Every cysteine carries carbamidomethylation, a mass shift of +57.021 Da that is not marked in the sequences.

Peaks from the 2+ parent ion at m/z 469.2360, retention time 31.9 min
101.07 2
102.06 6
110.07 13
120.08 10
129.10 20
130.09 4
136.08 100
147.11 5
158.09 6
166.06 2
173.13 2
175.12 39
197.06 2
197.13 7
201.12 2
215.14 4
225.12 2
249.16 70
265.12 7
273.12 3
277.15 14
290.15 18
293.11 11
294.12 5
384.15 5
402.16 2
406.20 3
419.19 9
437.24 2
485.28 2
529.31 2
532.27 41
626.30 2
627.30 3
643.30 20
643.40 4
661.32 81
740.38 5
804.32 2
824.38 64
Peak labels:
102.06	Imm-E
136.08	Imm-Y
158.09	y1-NH3
175.12	y1
249.16	a2
265.12	YE-CO internal
273.12	y2-NH3
277.15	b2
290.15	y2
293.11	YE internal
402.16	y3-NH3
406.20	b3
419.19	y3
532.27	y4
643.30	y5-H2O
661.32	y5
824.38	y6
Putative IDs:
- IYEIEDR (very strong, 99%)
Modified residues: none
Calculated monoisotopic mass: 936.4553 Da
Precursor error: +2.3 ppm
Backbone bonds with an ion: 6 of 6
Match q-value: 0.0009
Species: Homo sapiens
Precursor neutral mass: 936.457 Da
Order not shown by the fragments: none

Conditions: The sample was taken from Homo sapiens. Recorded for this sample: strain: K562; genotype: expressing GFP-RING1B; treatment: vehicle (DMSO); extract: GFP-Trap pull-down. The protein sample was treated with trypsin for digestion. Fragmentation: HCD; instrument: Q Exactive.